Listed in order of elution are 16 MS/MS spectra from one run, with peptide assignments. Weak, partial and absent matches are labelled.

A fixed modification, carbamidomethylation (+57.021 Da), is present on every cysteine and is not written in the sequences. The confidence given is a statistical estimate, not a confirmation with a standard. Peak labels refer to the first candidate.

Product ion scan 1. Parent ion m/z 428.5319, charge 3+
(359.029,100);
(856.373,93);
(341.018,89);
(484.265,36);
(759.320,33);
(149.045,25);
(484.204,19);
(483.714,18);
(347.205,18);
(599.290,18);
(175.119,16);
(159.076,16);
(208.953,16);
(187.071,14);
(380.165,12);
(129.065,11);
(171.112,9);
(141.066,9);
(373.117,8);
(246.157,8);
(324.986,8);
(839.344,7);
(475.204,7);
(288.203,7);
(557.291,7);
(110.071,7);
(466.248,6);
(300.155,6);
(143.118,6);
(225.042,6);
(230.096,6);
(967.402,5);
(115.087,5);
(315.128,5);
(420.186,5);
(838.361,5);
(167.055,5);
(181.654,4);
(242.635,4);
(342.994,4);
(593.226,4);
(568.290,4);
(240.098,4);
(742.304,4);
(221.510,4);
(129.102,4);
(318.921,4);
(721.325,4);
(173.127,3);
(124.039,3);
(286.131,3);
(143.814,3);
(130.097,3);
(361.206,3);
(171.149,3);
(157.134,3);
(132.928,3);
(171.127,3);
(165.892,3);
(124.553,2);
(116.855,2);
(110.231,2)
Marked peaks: y1 +R 175.119; y2 +A 246.157; y3 +T 347.205; y4 +H 484.265; y4^2 242.635; y5 +D 599.290; y6 +C 759.320; y6^2 380.165; y7 +P 856.373; b2 +LG 171.112; b3 +E 300.155; y4-H2O 466.248; y7-H2O 838.361; y7-NH3 839.344; y8-NH3 967.402; y8-H2O^2 483.714; y8-NH3^2 484.204; a2 143.118; internal GE-CO 159.076; internal GE 187.071; internal GEQ 315.128; internal PCD 373.117; H immonium 110.071
Interpretation: LGEQPCDHTAR
Probability correct: 99%
Monoisotopic mass: 1282.5724 Da
Mass error: +1.1 ppm
Matched intensity: 49%
Bonds covered: 9 of 10
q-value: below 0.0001
From protein: Uncharacterized protein Rv2271 (Rv2271, P9WLF7)
Order taken from the database: L1-G2

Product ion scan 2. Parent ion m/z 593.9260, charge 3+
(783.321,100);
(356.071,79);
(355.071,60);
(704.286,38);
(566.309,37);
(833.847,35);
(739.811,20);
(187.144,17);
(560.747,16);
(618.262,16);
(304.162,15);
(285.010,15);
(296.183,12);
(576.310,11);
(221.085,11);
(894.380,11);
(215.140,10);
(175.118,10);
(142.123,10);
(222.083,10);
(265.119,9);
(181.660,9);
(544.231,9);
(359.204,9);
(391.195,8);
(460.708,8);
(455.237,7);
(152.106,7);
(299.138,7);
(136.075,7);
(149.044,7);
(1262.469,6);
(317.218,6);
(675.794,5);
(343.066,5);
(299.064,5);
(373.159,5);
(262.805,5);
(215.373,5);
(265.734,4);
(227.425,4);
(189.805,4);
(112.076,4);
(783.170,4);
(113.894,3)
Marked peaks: y1 +R 175.118; y2 +E 304.162; y7^2 460.708; y9^2 +AE 560.747; y10^2 +D 618.262; y12^2 +GD 704.286; y13^2 +A 739.811; y14^2 +S 783.321; y15^2 +T 833.847; b2 +LT 215.140; a2 187.144
Interpretation: LTSAGDDAERSDEEER
Probability correct: 99%
Monoisotopic mass: 1778.7555 Da
Mass error: +0.4 ppm
Matched intensity: 42%
Bonds covered: 9 of 15
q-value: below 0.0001
Order taken from the database: G5-D6, A8-E9, R10-E14

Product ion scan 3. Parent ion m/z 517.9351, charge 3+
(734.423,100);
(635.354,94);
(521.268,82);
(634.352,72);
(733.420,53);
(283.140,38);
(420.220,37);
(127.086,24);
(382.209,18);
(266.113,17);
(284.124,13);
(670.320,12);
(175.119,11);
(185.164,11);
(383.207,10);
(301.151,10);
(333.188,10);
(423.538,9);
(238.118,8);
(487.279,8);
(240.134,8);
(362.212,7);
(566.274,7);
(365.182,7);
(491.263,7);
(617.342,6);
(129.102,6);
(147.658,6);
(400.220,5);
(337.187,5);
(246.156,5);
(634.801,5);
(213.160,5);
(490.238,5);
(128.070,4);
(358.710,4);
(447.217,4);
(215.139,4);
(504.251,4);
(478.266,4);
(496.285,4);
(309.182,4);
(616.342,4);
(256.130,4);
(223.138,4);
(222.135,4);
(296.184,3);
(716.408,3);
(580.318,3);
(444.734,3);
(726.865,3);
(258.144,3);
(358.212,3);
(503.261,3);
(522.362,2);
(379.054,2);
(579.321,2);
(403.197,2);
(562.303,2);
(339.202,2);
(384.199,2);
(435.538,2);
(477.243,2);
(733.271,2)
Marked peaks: y1 +R 175.119; y7^2 444.734; y10^2 +GAD 566.274; y11^2 +H 634.801; y11^3 423.538; y12^2 +A 670.320; y12^3 447.217; y13^2 +I 726.865; b2 +VI 213.160; a2 185.164
Interpretation: VIAHGADREEALDR
Probability correct: 90%
Monoisotopic mass: 1550.7801 Da
Mass error: +2.2 ppm
Matched intensity: 9%
Bonds covered: 6 of 13
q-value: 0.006
From protein: Biotin-dependent 3-methylcrotonyl-coenzyme A carboxylase alpha1 subunit (accA1, P9WPQ3)
Order taken from the database: G5-D7, R8-D13

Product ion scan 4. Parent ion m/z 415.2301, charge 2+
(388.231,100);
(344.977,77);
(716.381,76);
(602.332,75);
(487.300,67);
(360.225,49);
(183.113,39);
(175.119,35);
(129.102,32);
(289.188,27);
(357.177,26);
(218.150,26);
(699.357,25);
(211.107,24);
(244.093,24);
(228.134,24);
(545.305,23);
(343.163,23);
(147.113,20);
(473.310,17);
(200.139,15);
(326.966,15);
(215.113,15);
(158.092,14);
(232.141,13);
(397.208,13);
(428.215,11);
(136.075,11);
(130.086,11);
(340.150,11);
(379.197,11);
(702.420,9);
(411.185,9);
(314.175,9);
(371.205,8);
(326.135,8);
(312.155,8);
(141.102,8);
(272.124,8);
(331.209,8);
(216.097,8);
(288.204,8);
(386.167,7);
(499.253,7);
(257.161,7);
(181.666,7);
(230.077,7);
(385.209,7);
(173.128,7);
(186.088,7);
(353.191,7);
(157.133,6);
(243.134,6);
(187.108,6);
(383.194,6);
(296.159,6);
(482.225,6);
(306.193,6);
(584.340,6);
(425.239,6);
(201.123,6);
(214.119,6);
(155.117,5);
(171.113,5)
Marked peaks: y1 +R 175.119; y2 +G 232.141; y3 +V 331.209; y4 +G 388.231; y5 +V 487.300; y6 +D 602.332; b2 +LN 228.134; b3 +D 343.163; b5 +VG 499.253; y1-NH3 158.092; y2-NH3 215.113; y4-NH3 371.205; b2-NH3 211.107; b3-NH3 326.135; b5-NH3 482.225; a2 200.139; internal GVG 214.119; internal ND 230.077; internal DVG 272.124; internal NDVG 386.167
Interpretation: LNDVGVGR
Probability correct: 99%
Monoisotopic mass: 828.4454 Da
Mass error: +0.3 ppm
Matched intensity: 40%
Bonds covered: 6 of 7
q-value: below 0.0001
From protein: Glucanase (celA1, Q79G13)
Order taken from the database: L1-N2
Further peaks fit a co-eluting peptide: INEIAAAK/2 at m/z 415.24, with y1 147.113; y2 218.150; y3 289.188; b3 357.177; y4 360.225; y5 473.310

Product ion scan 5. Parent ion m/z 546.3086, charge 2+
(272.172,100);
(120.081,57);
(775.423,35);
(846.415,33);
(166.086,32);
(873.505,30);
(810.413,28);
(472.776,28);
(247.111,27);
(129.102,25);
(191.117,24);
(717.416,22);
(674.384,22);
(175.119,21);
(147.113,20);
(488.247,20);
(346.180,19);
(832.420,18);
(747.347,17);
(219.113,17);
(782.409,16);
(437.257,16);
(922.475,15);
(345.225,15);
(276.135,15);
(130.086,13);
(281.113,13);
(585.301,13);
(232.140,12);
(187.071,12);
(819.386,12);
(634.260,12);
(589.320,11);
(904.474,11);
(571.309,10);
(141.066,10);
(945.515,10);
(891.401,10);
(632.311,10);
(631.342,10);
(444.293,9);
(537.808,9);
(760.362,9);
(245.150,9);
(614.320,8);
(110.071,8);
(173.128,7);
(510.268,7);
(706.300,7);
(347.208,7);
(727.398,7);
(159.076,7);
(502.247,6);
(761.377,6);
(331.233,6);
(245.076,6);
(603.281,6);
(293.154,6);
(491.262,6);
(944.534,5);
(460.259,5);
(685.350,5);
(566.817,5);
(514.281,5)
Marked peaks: y1 +K 147.113; y3 +AI 331.233; y5 +EE 589.320; y6 +K 717.416; y8 +GV 873.505; y8^2 437.257; y9 +A 944.534; y9^2 472.776; b2 +FA 219.113; b3 +G 276.135; b7 761.377; b8 +A 832.420; y1-H2O 129.102; y1-NH3 130.086; y5-H2O 571.309; a2 191.117; F immonium 120.081
Interpretation: FAGVKEEAIK
Probability correct: 99%
Monoisotopic mass: 1090.6023 Da
Mass error: +0.4 ppm
Matched intensity: 32%
Bonds covered: 8 of 9
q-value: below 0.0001
From protein: DUF3263 domain-containing protein (Rv0430, P96276)
Order taken from the database: none
Further peaks fit a co-eluting peptide: ADETETVLGR/2 at m/z 545.77, with y1 175.119; b2 187.071; y2 232.140; y3 345.225; y4 444.293; y6 674.384; y8 904.474

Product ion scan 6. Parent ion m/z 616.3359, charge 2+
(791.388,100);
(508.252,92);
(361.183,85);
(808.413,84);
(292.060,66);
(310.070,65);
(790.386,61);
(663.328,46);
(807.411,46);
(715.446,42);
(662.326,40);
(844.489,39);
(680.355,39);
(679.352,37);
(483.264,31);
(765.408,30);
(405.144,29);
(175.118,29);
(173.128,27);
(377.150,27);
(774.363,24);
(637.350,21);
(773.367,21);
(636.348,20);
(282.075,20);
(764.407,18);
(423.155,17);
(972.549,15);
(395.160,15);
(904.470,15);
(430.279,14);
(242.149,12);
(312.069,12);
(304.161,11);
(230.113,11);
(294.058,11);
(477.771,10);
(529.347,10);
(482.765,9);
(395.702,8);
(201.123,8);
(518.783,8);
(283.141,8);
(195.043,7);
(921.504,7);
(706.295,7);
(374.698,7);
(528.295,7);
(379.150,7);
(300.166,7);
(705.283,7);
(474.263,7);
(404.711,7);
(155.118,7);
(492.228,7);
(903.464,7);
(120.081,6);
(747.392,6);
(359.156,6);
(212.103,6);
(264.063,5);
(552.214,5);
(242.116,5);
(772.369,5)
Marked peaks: y1 +R 175.118; y4 +AAL 430.279; y5 +V 529.347; y7 +VS 715.446; y8 +E 844.489; y9 +Q 972.549; y9-H2O^2 477.771; y10-H2O^2 528.295; b3-H2O 242.116
Interpretation: ASTQEVSVAALR
Probability correct: 90%
Monoisotopic mass: 1230.6568 Da
Mass error: +0.4 ppm
Matched intensity: 12%
Bonds covered: 6 of 11
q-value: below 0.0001
From protein: Esterase LipC (lipC, P96402)
Order taken from the database: A1-T3, V6-S7, A9-L11

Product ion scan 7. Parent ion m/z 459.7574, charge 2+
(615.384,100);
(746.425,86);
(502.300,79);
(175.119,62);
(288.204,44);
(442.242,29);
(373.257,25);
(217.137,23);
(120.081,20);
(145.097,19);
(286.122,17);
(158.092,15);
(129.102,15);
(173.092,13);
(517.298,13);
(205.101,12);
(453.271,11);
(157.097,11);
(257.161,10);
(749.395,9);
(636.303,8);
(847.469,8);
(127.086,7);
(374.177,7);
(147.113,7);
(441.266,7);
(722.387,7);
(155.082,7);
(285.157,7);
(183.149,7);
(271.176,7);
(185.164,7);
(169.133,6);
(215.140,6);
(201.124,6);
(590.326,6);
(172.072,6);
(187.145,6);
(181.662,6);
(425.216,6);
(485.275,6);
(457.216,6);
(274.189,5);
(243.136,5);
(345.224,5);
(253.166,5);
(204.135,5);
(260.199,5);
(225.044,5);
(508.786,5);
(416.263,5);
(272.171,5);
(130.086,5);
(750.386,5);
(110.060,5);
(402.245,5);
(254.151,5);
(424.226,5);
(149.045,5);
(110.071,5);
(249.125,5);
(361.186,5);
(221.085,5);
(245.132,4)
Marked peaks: y1 +R 175.119; y2 +V 274.189; y3 +V 373.257; y4 +E 502.300; y5 +L 615.384; y6 +M 746.425; y7 +T 847.469; b2 +AT 173.092; y1-NH3 158.092; y2-NH3 257.161; y4-NH3 485.275; b2-H2O 155.082; b3-H2O 286.122; a2 145.097; internal LE-CO 215.140; internal ML-CO 217.137; internal LE 243.136; internal ML 245.132; internal MLE 374.177
Interpretation: ATMLEVVR
Probability correct: 99%
Monoisotopic mass: 917.5004 Da
Mass error: -0.2 ppm
Matched intensity: 57%
Bonds covered: 7 of 7
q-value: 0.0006
From protein: Imidazole glycerol phosphate synthase subunit HisF (hisF, P9WMM3)
Order taken from the database: none

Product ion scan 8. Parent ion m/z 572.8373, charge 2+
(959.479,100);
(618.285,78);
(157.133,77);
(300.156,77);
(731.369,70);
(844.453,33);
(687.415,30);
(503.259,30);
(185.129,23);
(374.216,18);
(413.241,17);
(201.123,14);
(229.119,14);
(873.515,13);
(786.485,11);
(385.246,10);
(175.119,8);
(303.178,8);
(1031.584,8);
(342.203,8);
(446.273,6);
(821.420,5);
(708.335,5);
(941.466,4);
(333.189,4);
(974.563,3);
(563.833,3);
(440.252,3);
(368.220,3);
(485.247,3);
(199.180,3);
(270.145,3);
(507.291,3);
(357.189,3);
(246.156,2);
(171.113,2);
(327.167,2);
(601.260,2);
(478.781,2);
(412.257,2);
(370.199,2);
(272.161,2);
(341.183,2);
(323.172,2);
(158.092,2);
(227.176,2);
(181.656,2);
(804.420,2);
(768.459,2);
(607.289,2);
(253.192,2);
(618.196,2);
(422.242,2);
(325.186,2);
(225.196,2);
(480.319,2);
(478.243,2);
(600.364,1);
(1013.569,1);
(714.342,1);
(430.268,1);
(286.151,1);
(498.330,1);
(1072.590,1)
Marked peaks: y1 +R 175.119; y2 +A 246.156; y3 +S 333.189; y4 +L 446.273; y6 +IQ 687.415; y7 +V 786.485; y8 +S 873.515; y9 +T 974.563; y10 +G 1031.584; b2 +LG 171.113; b3 +T 272.161; y1-NH3 158.092; y9-H2O^2 478.781; y10-H2O 1013.569; y10-H2O^2 507.291; b4-H2O 341.183; b5-H2O 440.252; p-H2O^2 563.833
Interpretation: LGTSVIQLSAR
Probability correct: 90%
Monoisotopic mass: 1143.6612 Da
Mass error: -1.0 ppm
Matched intensity: 14%
Bonds covered: 9 of 10
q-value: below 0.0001
From protein: Putative coenzyme F420-dependent oxidoreductase Rv3520c (Rv3520c, O53565)
Order taken from the database: I6-Q7
Further peaks fit a co-eluting peptide: AIDLIDEAGAR/2 at m/z 572.30, with b2 185.129; b3 300.156; y3 303.178; y4 374.216; b4 413.241; y5 503.259; y6 618.285; y7 731.369; y8 844.453; y9 959.479

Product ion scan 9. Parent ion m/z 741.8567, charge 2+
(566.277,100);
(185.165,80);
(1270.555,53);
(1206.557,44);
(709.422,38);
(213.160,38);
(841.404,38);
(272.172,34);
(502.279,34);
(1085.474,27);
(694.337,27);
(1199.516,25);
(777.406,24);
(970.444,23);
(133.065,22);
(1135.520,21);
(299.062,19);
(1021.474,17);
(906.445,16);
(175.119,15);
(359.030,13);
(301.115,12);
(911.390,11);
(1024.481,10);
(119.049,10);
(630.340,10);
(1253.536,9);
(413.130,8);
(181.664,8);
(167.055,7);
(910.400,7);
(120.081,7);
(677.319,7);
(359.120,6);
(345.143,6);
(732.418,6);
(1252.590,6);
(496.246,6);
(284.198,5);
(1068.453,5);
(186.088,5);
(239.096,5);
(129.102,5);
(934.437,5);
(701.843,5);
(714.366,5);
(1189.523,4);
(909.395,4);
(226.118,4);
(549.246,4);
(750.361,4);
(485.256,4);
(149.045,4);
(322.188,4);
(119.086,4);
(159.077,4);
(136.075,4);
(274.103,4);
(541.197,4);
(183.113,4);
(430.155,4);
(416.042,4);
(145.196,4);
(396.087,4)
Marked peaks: y1 +R 175.119; y2 +F 322.188; y4 +PM[Oxidation] 566.277; y5 +Q 694.337; y6 +F 841.404; y7 +E 970.444; y8 +D 1085.474; y9 +N 1199.516; y10 +A 1270.555; b2 +LV 213.160; b3 +A 284.198; y4-CH4SO 502.279; y4-NH3 549.246; y5-CH4SO 630.340; y6-CH4SO 777.406; y7-CH4SO 906.445; y8-CH4SO 1021.474; y8-NH3 1068.453; y9-CH4SO 1135.520; y10-CH4SO 1206.557; y10-NH3 1253.536; b5-NH3 496.246; a2 185.165; internal AN 186.088; internal QP 226.118; internal AND 301.115; internal NDE 359.120; internal ANDE 430.155; F immonium 120.081
Interpretation: LVANDEFQPM[Oxidation]FR
Probability correct: 99%
Monoisotopic mass: 1481.6973 Da
Mass error: +1.0 ppm
Matched intensity: 69%
Bonds covered: 9 of 11
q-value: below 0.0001
From protein: Probable diacyglycerol O-acyltransferase tgs2 (tgs2, P9WKC7)
Order taken from the database: L1-V2, P9-M10

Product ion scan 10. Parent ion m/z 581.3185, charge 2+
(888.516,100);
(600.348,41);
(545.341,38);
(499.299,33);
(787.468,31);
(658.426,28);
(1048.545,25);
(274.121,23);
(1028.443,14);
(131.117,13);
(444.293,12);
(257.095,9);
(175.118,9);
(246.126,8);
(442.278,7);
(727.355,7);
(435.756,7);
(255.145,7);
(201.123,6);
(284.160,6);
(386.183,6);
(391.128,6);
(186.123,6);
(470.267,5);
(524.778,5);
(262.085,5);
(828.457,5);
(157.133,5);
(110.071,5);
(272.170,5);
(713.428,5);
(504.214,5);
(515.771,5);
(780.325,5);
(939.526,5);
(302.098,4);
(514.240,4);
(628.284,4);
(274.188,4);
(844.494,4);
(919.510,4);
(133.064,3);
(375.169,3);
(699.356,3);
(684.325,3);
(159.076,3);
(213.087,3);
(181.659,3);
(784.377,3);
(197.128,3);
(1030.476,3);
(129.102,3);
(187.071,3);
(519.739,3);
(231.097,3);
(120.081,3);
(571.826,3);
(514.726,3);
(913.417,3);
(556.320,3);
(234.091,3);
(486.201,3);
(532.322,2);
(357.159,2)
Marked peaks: y1 +R 175.118; y2 +V 274.188; y4 +GL 444.293; y5 +T 545.341; y6 +I 658.426; y7 +E 787.468; y8 +T 888.516; y9 +C 1048.545; y9^2 524.778; b2 +IC 274.121; b3 +T 375.169; b4 +E 504.214; y8-H2O^2 435.756; y9-H2O^2 515.771; b3-H2O 357.159; b4-H2O 486.201; a2 246.126; internal TG 159.076; internal TE-H2O 213.087; internal TE 231.097; internal CT-CO 234.091; internal CT 262.085; internal CTE 391.128
Interpretation: ICTEITGLVR
Probability correct: 99%
Monoisotopic mass: 1160.6223 Da
Mass error: +0.1 ppm
Matched intensity: 56%
Bonds covered: 8 of 9
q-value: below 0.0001
From protein: Phenolphthiocerol/phthiocerol polyketide synthase subunit A (ppsA, P9WQE7)
Order taken from the database: G7-L8
Further peaks fit a co-eluting peptide: TFHQGGVGEDITGGLPR/3 at m/z 580.96, with y2 272.170; b3 386.183; y4 442.278; y5 499.299; b4 514.240; y6 600.348; b6 628.284; y7 713.428; b7 727.355; b8 784.377; y8 828.457; b9 913.417; b10 1028.443

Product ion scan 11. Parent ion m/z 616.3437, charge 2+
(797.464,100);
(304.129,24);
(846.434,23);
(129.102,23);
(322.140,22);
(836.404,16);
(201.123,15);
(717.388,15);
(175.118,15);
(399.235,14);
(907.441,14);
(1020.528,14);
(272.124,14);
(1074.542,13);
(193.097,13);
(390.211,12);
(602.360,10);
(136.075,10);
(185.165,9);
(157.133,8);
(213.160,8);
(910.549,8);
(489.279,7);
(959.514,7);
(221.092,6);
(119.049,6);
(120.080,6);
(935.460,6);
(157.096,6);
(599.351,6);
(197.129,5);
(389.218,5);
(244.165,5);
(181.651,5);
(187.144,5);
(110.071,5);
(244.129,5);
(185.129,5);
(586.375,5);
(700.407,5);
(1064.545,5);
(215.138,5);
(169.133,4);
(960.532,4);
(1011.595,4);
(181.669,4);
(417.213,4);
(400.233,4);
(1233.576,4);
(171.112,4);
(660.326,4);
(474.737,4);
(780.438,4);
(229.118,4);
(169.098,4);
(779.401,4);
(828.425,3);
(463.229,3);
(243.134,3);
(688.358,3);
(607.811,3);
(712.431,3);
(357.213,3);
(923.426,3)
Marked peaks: y1 +R 175.118; y6 700.407; y7 +P 797.464; y7^2 399.235; y8 +L 910.549; y9 +T 1011.595; b2 +GY 221.092; b3 +T 322.140; y7-NH3 780.438; b3-H2O 304.129; b4-H2O 417.213; a2 193.097; Y immonium 136.075
Interpretation: GYTLPNGLQLR
Probability correct: 99%
Monoisotopic mass: 1230.6721 Da
Mass error: +0.6 ppm
Matched intensity: 39%
Bonds covered: 5 of 10
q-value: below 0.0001
From protein: Gamma-glutamyl phosphate reductase (proA, P9WHV1)
Order taken from the database: G1-Y2, N6-L10

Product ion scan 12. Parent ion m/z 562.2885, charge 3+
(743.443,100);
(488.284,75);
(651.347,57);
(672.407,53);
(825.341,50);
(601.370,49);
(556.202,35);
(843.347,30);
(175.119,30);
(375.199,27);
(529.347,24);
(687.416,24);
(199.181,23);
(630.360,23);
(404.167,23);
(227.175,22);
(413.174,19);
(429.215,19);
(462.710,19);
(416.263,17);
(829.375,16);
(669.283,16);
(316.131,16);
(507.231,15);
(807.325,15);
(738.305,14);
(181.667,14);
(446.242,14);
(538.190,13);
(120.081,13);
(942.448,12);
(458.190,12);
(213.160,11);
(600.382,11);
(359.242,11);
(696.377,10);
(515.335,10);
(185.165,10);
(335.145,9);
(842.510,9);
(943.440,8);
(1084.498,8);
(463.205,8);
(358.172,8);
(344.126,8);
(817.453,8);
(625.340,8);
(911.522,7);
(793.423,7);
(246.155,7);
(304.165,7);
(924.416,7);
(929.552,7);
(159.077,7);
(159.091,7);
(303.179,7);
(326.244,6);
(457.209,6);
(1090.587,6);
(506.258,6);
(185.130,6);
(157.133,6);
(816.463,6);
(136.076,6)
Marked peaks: y1 +R 175.119; y2 +E 304.165; y3 +A 375.199; y4 +I 488.284; y5 +L 601.370; y6 +A 672.407; y7 +A 743.443; y8 +V 842.510; y9 +S 929.552; b5 556.202; b6 +L 669.283; b6^2 335.145; b8 +SS 843.347; b10^2 +VA 507.231; b11 +A 1084.498; y3-NH3 358.172; y9-H2O 911.522; b5-H2O 538.190; b7-H2O 738.305; b8-H2O 825.341; b8-H2O^2 413.174; b9-H2O 924.416; b9-H2O^2 462.710; internal AL-CO 157.133; internal AL 185.130
Interpretation: HSDDTLSSVAALIAER
Probability correct: 99%
Monoisotopic mass: 1683.8428 Da
Mass error: +0.5 ppm
Matched intensity: 54%
Bonds covered: 11 of 15
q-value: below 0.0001
From protein: Histidinol-phosphate aminotransferase (hisC, P9WML7)
Order taken from the database: H1-T5
Further peaks fit a co-eluting peptide: LLLPSASDAESALLQR/3 at m/z 561.98, with b2 227.175; y2 303.179; y3 416.263; y4 529.347; y5 600.382; y6 687.416; y7 816.463

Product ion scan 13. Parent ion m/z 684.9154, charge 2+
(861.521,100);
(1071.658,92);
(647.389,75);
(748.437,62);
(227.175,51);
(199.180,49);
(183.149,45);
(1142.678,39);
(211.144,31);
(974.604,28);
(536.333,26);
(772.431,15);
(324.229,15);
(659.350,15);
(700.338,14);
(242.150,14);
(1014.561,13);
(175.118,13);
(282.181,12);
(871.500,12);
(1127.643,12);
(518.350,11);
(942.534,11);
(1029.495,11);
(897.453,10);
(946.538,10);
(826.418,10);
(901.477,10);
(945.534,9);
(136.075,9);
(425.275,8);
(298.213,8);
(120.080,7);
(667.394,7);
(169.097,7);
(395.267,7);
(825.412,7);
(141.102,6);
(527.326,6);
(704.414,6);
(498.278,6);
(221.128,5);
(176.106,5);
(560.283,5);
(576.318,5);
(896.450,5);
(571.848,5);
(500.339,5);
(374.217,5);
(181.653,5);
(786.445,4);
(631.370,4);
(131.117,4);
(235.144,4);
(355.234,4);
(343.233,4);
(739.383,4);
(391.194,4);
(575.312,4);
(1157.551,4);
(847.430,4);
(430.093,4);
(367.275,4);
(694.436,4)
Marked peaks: y1 +R 175.118; y4 +AAG 374.217; y7 +GLD 659.350; y8 +L 772.431; y9 +V 871.500; y10 +A 942.534; b2 +II 227.175; a2 199.180
Interpretation: IISLAVLGLDAAGR
Probability correct: 99%
Monoisotopic mass: 1367.8136 Da
Mass error: +1.9 ppm
Matched intensity: 17%
Bonds covered: 7 of 13
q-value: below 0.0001
From protein: Probable DNA polymerase III (Epsilon subunit) DnaQ (dnaQ, O69678)
Order taken from the database: S3-L4, G8-D10, A11-G13
Further peaks fit a co-eluting peptide: LLAPILTPVIYR/2 at m/z 684.93, with b3 298.213; b4 395.267; y5 647.389; y6 748.437; y7 861.521; y8 974.604; y9 1071.658

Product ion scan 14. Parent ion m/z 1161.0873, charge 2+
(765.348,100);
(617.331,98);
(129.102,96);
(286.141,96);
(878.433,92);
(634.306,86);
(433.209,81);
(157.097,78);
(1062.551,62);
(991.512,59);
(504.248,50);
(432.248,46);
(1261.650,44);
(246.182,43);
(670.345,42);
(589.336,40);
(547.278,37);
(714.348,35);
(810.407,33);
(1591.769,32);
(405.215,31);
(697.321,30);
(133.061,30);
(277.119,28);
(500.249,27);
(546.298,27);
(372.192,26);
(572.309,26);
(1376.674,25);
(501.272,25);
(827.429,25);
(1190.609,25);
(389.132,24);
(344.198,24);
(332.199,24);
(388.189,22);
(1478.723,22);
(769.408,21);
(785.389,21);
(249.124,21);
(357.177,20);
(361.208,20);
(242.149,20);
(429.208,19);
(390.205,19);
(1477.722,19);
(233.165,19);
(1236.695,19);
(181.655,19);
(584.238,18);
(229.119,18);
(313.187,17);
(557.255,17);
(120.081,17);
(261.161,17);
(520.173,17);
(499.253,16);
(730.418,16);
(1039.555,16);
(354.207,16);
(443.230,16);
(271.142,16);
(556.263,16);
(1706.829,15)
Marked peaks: y2 +VK 246.182; y3 +D 361.208; y4 +A 432.248; y5 +D 547.278; y6 +S 634.306; y7 +M 765.348; y8 +L 878.433; y9 +L 991.512; y10 +A 1062.551; y11 +Q 1190.609; y12 +A 1261.650; y13 +D 1376.674; y14 +T 1477.722; y15 +N 1591.769; b2 +GV 157.097; b3 +E 286.141; b4 +F 433.209; b5 +I 546.298; b6 +A 617.331; b7 +I 730.418; b8-NH3 827.429; a2 129.102; a4 405.215; a6 589.336; internal VE 229.119; internal FI-CO 233.165; internal EF-CO 249.124; internal FI 261.161; internal AQA 271.142; internal EF 277.119; internal QAL 313.187; internal FIA 332.199; internal EFI-H2O 372.192; internal SDAD 389.132; internal EFI 390.205; F immonium 120.081; y14+i 1478.723
Interpretation: GVEFIAINTDAQALLMSDADVK
Probability correct: 99%
Monoisotopic mass: 2320.1621 Da
Mass error: -0.9 ppm
Matched intensity: 71%
Bonds covered: 19 of 21
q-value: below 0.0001
From protein: Cell division protein FtsZ (ftsZ, P9WN95)
Order taken from the database: G1-V2, V21-K22

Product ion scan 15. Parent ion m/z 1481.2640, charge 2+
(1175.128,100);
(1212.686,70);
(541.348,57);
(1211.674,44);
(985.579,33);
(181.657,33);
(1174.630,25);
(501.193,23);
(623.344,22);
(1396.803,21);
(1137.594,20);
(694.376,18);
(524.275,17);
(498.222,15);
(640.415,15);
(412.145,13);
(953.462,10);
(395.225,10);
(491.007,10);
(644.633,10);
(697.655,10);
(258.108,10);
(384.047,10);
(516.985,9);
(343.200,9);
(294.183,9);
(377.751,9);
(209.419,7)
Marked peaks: y5 541.348; y6 +V 640.415; y9 +PTF 985.579; y11 +PE 1211.674; y23^2 1174.630; b6 501.193; b5-H2O 412.145; internal DAA 258.108; internal PPV 294.183; internal PPVTE 524.275; internal PPVTEV 623.344
Interpretation: GADDAALPPVTEVAGSDALPEPTFVPVLGR
Probability correct: 60%
Next best: anything else - 40%

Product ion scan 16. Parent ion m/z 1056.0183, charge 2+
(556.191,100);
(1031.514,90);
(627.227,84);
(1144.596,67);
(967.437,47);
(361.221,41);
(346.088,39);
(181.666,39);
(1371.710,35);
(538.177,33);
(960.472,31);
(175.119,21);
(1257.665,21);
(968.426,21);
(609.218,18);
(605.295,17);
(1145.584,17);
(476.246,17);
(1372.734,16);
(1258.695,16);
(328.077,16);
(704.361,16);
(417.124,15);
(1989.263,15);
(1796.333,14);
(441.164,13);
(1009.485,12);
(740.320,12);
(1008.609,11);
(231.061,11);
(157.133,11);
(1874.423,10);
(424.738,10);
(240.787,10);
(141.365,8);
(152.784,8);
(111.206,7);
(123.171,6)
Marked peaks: y1 +R 175.119; y3 +SV 361.221; y4 +D 476.246; y5 +E 605.295; y6 +V 704.361; y8 +QQ 960.472; y9 +A 1031.514; y10 +L 1144.596; y11 +L 1257.665; y12 +N 1371.710; b4 441.164; b5 +D 556.191; b6 +A 627.227; b7 +L 740.320; b9 +NL 967.437; b5-H2O 538.177; b6-H2O 609.218; internal DD 231.061; internal DDD 346.088; internal DDDA 417.124
Interpretation: [Gln->pyro-Glu]-QVDDDALNLLAQQVEDSVR
Probability correct: 99%
Monoisotopic mass: 2110.0178 Da
Mass error: +2.0 ppm
Matched intensity: 75%
Bonds covered: 13 of 18
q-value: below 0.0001
From protein: Transcriptional repressor NrdR (nrdR, P9WIZ1)
Order taken from the database: Q1-D4, S17-V18

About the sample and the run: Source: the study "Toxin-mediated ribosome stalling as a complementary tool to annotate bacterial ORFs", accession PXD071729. The sample originates from Mycobacterium tuberculosis H37Rv. Protein digestion was performed with trypsin. These spectra were measured on Orbitrap Eclipse.